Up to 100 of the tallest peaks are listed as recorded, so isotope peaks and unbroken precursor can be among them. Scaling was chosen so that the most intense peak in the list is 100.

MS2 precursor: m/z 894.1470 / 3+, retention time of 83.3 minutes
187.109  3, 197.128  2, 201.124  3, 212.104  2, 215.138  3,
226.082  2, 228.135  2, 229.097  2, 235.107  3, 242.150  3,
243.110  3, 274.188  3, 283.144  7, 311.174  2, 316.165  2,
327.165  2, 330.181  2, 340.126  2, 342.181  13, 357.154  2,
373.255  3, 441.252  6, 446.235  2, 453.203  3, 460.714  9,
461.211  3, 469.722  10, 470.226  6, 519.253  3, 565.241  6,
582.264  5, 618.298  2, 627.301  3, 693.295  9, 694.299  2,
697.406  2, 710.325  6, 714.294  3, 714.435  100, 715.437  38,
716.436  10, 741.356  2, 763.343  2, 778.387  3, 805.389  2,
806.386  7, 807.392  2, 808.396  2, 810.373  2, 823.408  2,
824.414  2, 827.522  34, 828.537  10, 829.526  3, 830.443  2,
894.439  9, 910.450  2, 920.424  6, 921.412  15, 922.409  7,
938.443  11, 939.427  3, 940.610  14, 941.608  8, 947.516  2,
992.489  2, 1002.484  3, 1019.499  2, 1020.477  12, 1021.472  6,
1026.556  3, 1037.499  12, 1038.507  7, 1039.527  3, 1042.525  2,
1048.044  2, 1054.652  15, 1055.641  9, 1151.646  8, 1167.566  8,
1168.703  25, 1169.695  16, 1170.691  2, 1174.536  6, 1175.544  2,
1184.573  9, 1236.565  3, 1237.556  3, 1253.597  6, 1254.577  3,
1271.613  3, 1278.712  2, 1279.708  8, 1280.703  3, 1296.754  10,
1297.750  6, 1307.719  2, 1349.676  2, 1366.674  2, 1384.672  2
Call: QTTHNQIDVFSLQNNLIPMLVVR, confident
Molecular formula: C118H194N34O35S | Monoisotopic mass: 2679.4167 Da | Error: +0.9 ppm | Share of listed intensity explained: 77% | Bond coverage: 15 of 22 | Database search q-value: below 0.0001
Explained peaks: 274.188 = y2 | 373.255 = y3 | 714.435 = y6 | 827.522 = y7 | 940.610 = y8 | 1054.652 = y9 | 1168.703 = y10 | 1296.754 = y11 | 582.264 = b5 | 710.325 = b6 | 823.408 = b7 | 938.443 = b8 | 469.722 = b8^2 | 1037.499 = b9 | 519.253 = b9^2 | 1184.573 = b10 | 1271.613 = b11 | 1384.672 = b12 | 697.406 = y6-NH3 | 1151.646 = y10-NH3 | 1279.708 = y11-NH3 | 212.104 = b2-H2O | 565.241 = b5-NH3 | 693.295 = b6-NH3 | 805.389 = b7-H2O | 806.386 = b7-NH3 | 920.424 = b8-H2O | 921.412 = b8-NH3 | 460.714 = b8-H2O^2 | 1019.499 = b9-H2O | 1020.477 = b9-NH3 | 1167.566 = b10-NH3 | 1253.597 = b11-H2O | 1254.577 = b11-NH3 | 627.301 = b11-H2O^2 | 1366.674 = b12-H2O | 201.124 = int. SL | 228.135 = int. NL | 235.107 = int. FS | 242.150 = int. QI | 243.110 = int. NQ | 342.181 = int. NNL | 357.154 = int. QNN | 441.252 = int. PMLV | 461.211 = b8-H2O^2 M+1 | 470.226 = b8^2 M+1 | 694.299 = b6-NH3 M+1 | 715.437 = y6 M+1 | 716.436 = y6 M+2 | 807.392 = b7-NH3 M+1 | 808.396 = b7-NH3 M+2 | 922.409 = b8-NH3 M+1 | 941.608 = y8 M+1 | 1021.472 = b9-NH3 M+1 | 1038.507 = b9 M+1 | 1280.703 = y11-NH3 M+1 | 1297.750 = y11 M+1

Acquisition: In terms of species, the sample is from Dreissena polymorpha. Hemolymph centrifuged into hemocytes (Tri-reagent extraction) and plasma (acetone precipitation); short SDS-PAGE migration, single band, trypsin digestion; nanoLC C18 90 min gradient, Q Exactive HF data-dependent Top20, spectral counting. Protease for the digest: trypsin. Spectra from Q Exactive HF.